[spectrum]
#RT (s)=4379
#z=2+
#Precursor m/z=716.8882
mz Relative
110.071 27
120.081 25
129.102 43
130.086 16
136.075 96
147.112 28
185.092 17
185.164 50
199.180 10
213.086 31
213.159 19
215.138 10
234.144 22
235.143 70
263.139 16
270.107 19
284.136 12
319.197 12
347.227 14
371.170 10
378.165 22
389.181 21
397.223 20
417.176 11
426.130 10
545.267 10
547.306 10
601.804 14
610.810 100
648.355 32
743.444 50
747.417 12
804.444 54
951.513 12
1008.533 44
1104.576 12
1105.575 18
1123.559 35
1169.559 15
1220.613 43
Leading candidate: VLPDGFGVTLDATK
Est. probability: 99%
Modified residues: none
Formula: C65H105N15O21
Theoretical neutral mass: 1431.7609 Da
Backbone bonds with an ion: 10 of 13
Protein: Trifunctional purine biosynthetic protein adenosine-3 (A0A7M7G3M4)
Order not shown by the fragments: V1-L2, L10-D11, A12-T13
Interpreted peaks: 120.08 [immonium F] | 129.10 [y1-18] | 130.09 [y1-17] | 147.11 [y1] | 185.09 [internal PD-28] | 185.16 [a2] | 213.09 [internal PD] | 213.16 [b2] | 215.14 [internal TL] | 270.11 [internal PDG] | 319.20 [y3] | 417.18 [internal PDGF] | 547.31 [y5] | 601.80 [y12-18^2] | 610.81 [y12^2] | 648.36 [y6] | 747.42 [y7] | 804.44 [y8] | 951.51 [y9] | 1008.53 [y10] | 1123.56 [y11] | 1220.61 [y12]

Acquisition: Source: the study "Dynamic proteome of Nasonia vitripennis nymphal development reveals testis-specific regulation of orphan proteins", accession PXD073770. Sample organism: Nasonia vitripennis. The peptides result from digestion with trypsin. MS used: Q Exactive HF.